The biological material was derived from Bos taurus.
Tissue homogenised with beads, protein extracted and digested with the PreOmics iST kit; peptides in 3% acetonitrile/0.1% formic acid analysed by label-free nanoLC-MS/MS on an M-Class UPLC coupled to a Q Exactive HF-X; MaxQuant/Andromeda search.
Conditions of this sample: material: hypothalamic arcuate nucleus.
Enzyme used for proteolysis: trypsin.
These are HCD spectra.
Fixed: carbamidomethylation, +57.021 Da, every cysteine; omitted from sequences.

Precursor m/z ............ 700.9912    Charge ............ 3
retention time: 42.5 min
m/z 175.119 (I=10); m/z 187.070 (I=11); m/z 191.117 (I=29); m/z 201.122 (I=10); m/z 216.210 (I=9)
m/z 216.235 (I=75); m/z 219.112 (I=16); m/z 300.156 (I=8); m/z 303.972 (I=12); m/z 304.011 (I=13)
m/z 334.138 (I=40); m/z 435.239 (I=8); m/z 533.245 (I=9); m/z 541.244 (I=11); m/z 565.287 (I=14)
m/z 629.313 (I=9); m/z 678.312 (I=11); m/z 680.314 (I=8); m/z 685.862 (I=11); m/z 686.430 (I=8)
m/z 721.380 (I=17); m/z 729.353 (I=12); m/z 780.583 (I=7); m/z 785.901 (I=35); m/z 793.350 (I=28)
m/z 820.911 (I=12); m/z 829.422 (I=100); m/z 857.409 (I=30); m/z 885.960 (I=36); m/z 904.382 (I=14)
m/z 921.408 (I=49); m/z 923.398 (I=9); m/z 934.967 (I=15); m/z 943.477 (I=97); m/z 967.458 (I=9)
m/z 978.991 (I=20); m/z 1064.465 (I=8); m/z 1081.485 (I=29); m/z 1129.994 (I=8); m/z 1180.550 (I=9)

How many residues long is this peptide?
The peptide has 18 residues.

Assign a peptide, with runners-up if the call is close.
GEISSHELNNVQDNEM[+15.9949]LR - 0.99

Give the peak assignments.
y7 at 921.408, y7-64 at 857.409, b10 at 1081.485, y6 at 793.350, y7-17 at 904.382, y6-64 at 729.353, b10^2 at 541.244, b2 at 187.070, y5 at 678.312, y1 at 175.119, b11 at 1180.550, b9 at 967.458, b3 at 300.156, b10-17 at 1064.465, y3 at 435.239

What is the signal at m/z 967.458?
Peak m/z 967.458 -> b9: the first 9 residues (GEISSHELN), charge 1+.

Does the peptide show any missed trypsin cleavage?
There are none.